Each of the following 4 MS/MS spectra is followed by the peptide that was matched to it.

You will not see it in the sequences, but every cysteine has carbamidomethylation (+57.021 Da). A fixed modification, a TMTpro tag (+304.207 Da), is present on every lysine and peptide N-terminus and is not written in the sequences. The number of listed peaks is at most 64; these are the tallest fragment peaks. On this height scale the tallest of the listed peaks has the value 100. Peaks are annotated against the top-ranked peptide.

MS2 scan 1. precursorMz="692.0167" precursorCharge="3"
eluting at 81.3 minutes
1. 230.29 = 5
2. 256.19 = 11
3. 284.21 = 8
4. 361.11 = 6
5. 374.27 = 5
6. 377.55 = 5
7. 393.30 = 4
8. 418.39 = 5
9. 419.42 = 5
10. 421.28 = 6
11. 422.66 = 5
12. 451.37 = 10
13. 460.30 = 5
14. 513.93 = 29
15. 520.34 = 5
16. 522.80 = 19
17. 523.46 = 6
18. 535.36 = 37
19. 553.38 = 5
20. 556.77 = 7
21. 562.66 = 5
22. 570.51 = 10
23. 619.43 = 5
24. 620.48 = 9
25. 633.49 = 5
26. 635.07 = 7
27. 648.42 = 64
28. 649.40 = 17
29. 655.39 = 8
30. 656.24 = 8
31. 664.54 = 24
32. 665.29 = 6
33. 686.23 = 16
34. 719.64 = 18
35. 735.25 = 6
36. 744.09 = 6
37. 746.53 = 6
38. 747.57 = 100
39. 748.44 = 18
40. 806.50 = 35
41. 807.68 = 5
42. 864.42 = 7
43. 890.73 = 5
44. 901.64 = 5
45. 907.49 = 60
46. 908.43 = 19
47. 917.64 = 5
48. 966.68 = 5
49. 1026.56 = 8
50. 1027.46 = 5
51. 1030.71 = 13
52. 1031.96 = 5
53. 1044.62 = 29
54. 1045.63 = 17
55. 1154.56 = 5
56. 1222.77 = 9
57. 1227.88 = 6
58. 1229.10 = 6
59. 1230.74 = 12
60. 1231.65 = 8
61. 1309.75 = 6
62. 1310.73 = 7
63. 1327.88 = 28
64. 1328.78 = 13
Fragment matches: 460.30 [y4], 806.50 [y7], 907.49 [y8], 1044.62 [y9], 522.80 [y9^2+], 1230.74 [y10], 1327.88 [y11], 664.54 [y11^2+], 535.36 [b2], 648.42 [b3], 747.57 [b4], 1030.71 [b6], 635.07 [b8^2+], 744.09 [b10^2+], 570.51 [y5-H2O], 1026.56 [y9-H2O], 513.93 [y9-H2O^2+], 1309.75 [y11-H2O], 1310.73 [y11-NH3], 655.39 [y11-H2O^2+], 620.48 [a3], 719.64 [y6 or a4], 686.23 [precursor-H2O^3+], 649.40 [b3 iso1], 748.44 [b4 iso1], 807.68 [y7 iso1], 908.43 [y8 iso1], 1027.46 [y9-H2O iso1], 1045.63 [y9 iso1], 1231.65 [y10 iso1], 1328.78 [y11 iso1]
Proposed sequence: DDIVPWHTSMQVADR
Match confidence: 99%
Next best: n/a

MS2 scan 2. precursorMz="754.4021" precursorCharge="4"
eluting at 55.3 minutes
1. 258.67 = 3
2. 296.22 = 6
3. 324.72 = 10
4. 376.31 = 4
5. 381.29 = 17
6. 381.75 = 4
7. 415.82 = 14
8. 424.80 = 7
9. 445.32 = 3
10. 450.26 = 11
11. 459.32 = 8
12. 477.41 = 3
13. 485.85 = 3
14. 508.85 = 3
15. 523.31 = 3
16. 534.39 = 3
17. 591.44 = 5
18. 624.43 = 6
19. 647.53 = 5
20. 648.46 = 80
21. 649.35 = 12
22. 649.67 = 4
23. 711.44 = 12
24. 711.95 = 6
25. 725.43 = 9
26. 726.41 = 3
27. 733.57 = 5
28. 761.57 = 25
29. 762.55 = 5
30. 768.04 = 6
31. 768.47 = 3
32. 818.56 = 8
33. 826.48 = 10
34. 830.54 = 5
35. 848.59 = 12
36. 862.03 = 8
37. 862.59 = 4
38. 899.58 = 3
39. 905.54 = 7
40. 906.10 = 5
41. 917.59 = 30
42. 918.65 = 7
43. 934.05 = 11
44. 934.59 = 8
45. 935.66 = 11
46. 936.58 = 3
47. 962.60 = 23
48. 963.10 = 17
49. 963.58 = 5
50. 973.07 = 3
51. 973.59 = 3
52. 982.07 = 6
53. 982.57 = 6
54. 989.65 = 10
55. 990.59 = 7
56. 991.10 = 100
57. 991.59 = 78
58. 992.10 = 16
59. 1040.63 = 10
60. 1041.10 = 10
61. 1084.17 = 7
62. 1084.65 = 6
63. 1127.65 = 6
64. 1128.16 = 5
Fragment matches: 523.31 [y5], 624.43 [y6], 725.43 [y7], 826.48 [y8], 989.65 [y9], 711.44 [y10^2+], 768.04 [y11^2+], 818.56 [y12^2+], 862.03 [y13^2+], 905.54 [y14^2+], 934.05 [y15^2+], 962.60 [y16^2+], 991.10 [y17^2+], 1040.63 [y18^2+], 1084.17 [y19^2+], 1127.65 [y20^2+], 376.31 [b1], 477.41 [b2], 534.39 [b3], 591.44 [b4], 648.46 [b5], 761.57 [b6], 381.29 [b6^2+], 848.59 [b7], 935.66 [b8], 830.54 [b7-H2O], 917.59 [b8-H2O], 733.57 [a6], 649.35 [b5 iso1], 726.41 [y7 iso1], 762.55 [b6 iso1], 918.65 [b8-H2O iso1], 936.58 [b8 iso1], 990.59 [y9 iso1]
Proposed sequence: ATGGGLSSVGGGSSTIKYTTTSSSSR
Match confidence: 99%
Next best: n/a

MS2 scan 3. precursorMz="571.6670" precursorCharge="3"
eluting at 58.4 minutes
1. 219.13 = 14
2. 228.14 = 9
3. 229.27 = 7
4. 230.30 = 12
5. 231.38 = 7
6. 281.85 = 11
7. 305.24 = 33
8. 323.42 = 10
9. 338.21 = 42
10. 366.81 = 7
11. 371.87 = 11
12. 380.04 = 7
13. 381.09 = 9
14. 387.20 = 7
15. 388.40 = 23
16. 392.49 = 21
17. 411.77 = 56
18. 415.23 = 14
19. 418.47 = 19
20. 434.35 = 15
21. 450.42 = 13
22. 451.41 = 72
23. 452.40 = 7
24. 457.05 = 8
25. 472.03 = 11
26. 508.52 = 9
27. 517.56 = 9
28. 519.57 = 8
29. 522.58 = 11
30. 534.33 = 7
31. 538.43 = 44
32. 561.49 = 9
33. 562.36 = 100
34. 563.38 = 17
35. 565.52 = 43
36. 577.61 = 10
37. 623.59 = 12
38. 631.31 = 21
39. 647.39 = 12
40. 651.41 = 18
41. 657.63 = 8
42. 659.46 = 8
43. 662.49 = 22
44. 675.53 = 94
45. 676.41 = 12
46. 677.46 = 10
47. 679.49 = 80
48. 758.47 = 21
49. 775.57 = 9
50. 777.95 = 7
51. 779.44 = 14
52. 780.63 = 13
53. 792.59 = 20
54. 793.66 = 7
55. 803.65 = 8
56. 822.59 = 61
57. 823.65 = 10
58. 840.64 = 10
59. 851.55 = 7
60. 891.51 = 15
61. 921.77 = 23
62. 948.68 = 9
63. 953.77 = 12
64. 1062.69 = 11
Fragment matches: 451.41 [y1], 565.52 [y2], 679.49 [y3], 792.59 [y4], 891.51 [y5], 434.35 [b1], 562.36 [b2], 675.53 [b3], 822.59 [b4], 411.77 [b4^2+], 662.49 [y3-NH3], 775.57 [y4-NH3], 657.63 [b3-H2O], 534.33 [a2], 563.38 [b2 iso1], 676.41 [b3 iso1], 793.66 [y4 iso1], 823.65 [b4 iso1]
Proposed sequence: EQIM[+15.9949]VLNNK
Match confidence: 99%
Next best: n/a

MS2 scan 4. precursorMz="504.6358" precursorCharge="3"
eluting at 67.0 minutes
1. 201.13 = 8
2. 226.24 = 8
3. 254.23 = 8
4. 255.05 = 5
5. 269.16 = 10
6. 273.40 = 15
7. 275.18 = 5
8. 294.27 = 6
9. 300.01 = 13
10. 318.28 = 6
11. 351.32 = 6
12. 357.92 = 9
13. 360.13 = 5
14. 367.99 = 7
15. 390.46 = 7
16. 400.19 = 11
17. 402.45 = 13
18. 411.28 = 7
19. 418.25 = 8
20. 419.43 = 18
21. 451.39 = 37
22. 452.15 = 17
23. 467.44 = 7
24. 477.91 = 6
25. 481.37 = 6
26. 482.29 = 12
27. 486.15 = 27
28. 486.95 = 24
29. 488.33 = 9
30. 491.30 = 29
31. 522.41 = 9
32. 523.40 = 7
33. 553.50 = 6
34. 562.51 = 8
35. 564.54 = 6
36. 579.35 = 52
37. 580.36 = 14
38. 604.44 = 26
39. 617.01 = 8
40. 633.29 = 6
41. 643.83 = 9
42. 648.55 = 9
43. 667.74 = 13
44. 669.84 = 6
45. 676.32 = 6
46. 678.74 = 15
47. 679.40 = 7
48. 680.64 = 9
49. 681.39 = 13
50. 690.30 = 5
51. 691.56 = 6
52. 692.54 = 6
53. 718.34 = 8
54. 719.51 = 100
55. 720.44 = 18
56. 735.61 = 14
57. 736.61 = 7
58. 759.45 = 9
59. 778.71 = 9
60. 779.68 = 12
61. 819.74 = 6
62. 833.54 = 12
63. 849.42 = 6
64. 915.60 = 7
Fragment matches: 451.39 [y1], 226.24 [y1^2+], 522.41 [y2], 579.35 [y3], 491.30 [b2], 604.44 [b3], 719.51 [b4], 467.44 [b6^2+], 351.32 [b4-H2O^2+], 915.60 [b6-H2O], 580.36 [y3 iso1], 720.44 [b4 iso1]
Proposed sequence: GELDLTGAK
Match confidence: 90%
Next best: n/a

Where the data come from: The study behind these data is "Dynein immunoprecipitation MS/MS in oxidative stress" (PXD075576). The sample originates from Homo sapiens. Proteolytic enzyme: trypsin. The fragmentation method was HCD, and the measurements were made on Orbitrap Eclipse. The fragment scans are low resolution (about ±0.5 m/z).